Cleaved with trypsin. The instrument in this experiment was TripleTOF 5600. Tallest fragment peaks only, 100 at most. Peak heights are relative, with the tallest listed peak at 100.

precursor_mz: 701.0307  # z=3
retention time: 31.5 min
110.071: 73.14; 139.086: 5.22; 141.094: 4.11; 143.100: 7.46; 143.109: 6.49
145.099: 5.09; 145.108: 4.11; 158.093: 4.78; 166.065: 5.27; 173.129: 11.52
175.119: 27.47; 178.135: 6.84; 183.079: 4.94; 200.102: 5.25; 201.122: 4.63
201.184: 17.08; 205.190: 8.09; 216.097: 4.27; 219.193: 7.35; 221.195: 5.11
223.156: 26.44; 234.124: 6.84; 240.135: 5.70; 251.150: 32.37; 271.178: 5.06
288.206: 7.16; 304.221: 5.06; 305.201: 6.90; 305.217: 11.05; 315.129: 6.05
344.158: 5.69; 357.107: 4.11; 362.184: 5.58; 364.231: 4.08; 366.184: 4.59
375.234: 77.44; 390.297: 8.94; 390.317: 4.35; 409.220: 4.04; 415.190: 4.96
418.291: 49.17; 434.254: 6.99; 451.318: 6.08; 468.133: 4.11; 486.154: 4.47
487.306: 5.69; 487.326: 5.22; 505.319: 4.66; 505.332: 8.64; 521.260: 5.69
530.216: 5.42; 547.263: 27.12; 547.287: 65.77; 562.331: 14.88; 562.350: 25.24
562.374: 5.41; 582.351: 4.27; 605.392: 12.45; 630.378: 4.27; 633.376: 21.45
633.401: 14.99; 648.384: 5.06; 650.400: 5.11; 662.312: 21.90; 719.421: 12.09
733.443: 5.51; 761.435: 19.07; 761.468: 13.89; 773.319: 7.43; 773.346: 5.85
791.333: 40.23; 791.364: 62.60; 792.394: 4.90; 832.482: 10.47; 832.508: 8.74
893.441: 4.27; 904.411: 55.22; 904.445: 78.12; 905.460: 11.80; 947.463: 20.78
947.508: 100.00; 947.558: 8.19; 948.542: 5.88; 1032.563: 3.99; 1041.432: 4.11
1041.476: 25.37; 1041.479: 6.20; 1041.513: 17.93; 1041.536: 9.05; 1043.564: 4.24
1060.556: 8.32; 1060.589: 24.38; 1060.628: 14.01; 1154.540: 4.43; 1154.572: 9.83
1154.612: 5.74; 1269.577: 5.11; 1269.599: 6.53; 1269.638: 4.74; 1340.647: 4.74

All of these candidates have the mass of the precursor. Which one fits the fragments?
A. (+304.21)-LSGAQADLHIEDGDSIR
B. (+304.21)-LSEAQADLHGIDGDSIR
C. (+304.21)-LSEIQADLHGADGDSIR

A
Match counts for b and y ions: 20 for A, 7 for B and 7 for C.

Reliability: almost certain, 99%
Fragment assignments: y1 = 175.119, y2 = 288.206, y3 = 375.234, y5 = 547.287, y6 = 662.312, y7 = 791.364, y8 = 904.445, y9 = 1041.479, y9++ = 521.260, y10 = 1154.572, y11 = 1269.599, y12 = 1340.647, b1 = 418.291, b2 = 505.332, b3 = 562.350, b4 = 633.376, b5 = 761.435, b6 = 832.482, b7 = 947.508, b8 = 1060.589, y1-NH3 = 158.093, y2-NH3 = 271.178, y7-H2O = 773.346, b2-H2O = 487.326, b8-NH3 = 1043.564, a1 = 390.297, a4 = 605.392, internal SI-CO = 173.129, internal AQ = 200.102, internal SI = 201.122, internal SGA = 216.097, internal LH-CO = 223.156, internal LH = 251.150, internal QAD = 315.129, internal SGAQ = 344.158, internal LHI = 364.231, immonium H = 110.071